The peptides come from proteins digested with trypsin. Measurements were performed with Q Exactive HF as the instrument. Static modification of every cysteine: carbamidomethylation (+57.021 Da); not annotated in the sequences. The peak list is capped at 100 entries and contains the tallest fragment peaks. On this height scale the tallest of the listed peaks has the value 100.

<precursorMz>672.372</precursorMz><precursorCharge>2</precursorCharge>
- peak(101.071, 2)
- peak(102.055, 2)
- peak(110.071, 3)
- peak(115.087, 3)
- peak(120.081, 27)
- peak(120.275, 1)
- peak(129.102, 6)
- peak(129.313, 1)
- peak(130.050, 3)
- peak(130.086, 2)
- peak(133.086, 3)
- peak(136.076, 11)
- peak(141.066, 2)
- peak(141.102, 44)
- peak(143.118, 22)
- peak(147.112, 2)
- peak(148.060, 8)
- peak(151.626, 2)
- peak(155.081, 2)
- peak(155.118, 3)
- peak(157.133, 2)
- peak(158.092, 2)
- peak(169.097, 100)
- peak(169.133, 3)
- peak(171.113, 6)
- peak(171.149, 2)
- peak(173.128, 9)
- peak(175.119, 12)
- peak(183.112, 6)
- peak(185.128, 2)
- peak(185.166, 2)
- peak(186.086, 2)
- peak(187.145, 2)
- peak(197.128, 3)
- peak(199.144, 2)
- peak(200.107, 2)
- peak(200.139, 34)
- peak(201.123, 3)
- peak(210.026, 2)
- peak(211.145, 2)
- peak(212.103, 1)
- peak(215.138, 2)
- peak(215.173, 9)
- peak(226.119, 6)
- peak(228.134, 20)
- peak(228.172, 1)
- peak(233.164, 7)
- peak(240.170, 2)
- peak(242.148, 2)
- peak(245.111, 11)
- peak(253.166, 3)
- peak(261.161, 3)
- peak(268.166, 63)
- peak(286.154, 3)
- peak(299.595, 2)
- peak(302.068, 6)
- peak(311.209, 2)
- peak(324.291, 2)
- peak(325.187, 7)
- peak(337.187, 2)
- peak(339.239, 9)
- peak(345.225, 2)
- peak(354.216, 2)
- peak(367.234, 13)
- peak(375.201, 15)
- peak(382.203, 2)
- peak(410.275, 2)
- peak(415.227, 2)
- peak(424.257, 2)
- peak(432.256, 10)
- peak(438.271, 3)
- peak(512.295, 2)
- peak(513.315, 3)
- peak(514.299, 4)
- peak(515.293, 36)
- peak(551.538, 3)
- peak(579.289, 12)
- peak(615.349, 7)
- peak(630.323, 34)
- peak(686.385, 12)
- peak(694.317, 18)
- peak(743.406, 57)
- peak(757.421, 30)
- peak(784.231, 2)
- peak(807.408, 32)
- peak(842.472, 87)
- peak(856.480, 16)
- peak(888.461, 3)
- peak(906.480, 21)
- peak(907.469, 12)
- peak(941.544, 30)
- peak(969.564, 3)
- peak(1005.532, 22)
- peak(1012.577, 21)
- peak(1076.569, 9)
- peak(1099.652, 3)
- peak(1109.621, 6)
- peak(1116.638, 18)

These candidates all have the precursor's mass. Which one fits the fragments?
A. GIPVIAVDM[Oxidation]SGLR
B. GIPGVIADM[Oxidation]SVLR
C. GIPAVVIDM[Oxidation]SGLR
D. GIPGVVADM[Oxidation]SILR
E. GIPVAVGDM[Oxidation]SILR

GIPAVVIDM[Oxidation]SGLR, candidate C. Matched b and y ions stand at 9 for A, 7 for B, 12 for C, 6 for D and 8 for E.

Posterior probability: 99%
Peak assignments:
175.119 y1 +R
345.225 y3 +GL
432.256 y4 +S
579.289 y5 +M[Oxidation]
694.317 y6 +D
807.408 y7 +I
906.480 y8 +V
1005.532 y9 +V
1076.569 y10 +A
171.113 b2 +GI
268.166 b3 +P
438.271 b5 +AV
158.092 y1-NH3
415.227 y4-NH3
515.293 y5-CH4SO
630.323 y6-CH4SO
743.406 y7-CH4SO
842.472 y8-CH4SO
888.461 y8-H2O
941.544 y9-CH4SO
1012.577 y10-CH4SO
143.118 a2
240.170 a3
410.275 a5
367.234 internal-PAVV